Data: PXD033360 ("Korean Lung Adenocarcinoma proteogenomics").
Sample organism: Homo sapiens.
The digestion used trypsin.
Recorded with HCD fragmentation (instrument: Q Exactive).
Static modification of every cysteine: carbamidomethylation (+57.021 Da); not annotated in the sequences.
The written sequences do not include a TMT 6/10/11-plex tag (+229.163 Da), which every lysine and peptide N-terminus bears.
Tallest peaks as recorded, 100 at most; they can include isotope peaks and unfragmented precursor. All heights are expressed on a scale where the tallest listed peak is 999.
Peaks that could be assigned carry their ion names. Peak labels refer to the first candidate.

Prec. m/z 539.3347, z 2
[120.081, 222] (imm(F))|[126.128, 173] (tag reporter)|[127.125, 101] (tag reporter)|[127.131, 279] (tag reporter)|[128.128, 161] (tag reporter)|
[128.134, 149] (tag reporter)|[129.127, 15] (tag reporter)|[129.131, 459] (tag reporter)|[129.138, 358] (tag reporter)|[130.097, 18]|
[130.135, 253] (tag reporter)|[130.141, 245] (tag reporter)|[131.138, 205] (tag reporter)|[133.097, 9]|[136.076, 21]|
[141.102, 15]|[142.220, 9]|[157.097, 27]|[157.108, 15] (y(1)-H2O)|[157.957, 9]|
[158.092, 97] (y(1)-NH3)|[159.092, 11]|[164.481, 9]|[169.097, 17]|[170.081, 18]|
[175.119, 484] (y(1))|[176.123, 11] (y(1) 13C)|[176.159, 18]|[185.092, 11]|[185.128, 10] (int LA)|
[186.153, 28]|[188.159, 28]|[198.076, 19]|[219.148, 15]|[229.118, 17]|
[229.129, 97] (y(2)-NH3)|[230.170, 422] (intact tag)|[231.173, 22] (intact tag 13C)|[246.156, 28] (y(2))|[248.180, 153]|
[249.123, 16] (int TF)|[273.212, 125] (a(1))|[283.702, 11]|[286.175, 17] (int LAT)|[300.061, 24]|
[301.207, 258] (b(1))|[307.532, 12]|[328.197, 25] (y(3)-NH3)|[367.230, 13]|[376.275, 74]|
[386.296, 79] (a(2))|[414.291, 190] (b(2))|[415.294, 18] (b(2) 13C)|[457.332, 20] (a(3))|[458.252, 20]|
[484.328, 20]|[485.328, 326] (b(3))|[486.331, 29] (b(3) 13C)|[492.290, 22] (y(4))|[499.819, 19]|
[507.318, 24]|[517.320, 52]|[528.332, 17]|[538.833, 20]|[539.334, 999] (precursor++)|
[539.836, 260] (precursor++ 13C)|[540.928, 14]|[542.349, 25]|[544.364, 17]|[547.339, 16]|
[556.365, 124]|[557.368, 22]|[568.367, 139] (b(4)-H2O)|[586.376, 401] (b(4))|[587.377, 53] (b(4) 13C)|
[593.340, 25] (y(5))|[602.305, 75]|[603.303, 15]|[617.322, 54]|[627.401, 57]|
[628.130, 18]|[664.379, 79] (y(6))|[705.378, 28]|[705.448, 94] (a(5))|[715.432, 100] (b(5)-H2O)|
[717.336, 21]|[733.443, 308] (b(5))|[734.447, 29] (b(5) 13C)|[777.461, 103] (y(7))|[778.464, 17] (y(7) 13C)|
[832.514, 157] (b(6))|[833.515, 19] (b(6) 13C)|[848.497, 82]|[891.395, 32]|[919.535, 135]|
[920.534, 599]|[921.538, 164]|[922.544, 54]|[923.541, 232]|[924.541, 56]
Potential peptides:
* ALATFVAR: 99%
Modified residues: only the fixed ones
Calculated mass: 1076.6545 Da
Error: +0.3 ppm
Bonds covered: 7 of 7
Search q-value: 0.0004
From protein: Acyl-coenzyme A thioesterase 11 (ACOT11, Q8WXI4)
Taxon: Homo sapiens
Precursor neutral mass: 1076.655 Da
Order not fixed by the main ion series: none